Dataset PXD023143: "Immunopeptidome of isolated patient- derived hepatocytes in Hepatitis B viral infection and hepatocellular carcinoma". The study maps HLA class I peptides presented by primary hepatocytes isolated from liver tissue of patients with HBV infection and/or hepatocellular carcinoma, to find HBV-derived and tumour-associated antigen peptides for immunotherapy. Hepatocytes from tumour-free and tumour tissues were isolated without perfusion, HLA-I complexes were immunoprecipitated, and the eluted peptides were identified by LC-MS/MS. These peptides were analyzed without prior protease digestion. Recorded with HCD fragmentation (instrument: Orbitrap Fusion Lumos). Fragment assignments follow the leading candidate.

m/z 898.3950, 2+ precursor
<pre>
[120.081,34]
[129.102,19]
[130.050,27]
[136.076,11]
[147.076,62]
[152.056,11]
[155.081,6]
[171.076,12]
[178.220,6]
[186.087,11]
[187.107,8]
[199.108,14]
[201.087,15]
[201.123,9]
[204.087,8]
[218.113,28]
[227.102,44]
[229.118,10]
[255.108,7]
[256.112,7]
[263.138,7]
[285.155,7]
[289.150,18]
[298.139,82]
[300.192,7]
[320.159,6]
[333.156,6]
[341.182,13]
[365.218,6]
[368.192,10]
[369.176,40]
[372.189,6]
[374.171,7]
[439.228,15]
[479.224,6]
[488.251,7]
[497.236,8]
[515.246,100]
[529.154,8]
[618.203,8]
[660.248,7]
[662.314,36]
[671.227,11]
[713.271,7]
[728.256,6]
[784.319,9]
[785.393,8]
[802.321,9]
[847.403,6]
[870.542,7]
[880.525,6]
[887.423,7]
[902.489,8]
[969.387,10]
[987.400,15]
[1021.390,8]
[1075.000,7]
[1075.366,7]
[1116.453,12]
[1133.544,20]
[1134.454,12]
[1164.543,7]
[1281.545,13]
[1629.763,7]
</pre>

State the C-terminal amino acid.
Residue: glutamine (Q).

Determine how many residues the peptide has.
18 residues.

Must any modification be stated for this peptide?
None.

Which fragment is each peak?
immonium F = 120.081, y(1)-17 = 130.050, y(1) = 147.076, int. GQ = 186.087, int. PE-28 = 199.108, y(2)-17 = 201.087, b(2) = 201.123, y(2) = 218.113, int. PE = 227.102, y(3) = 289.150, int. PEA = 298.139, int. GQF = 333.156, int. PEAA = 369.176, int. FPE = 374.171, y(5)-18 = 497.236, y(5) = 515.246, b(7) = 660.248, y(6) = 662.314, b(8)-18 = 713.271, b(9) = 802.321, b(11)-18 = 969.387, b(11) = 987.400, b(12)-18 = 1116.453, b(13) = 1281.545

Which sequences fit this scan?
LSGGDDDAAGQFFPEAAQ (high)

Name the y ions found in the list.
y1, y2, y3, y5 and y6.

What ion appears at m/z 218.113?
m/z 218.113 is labelled y(2), which refers to the last 2 residues (AQ), charge 1+.

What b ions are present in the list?
b2, b7, b9, b11 and b13.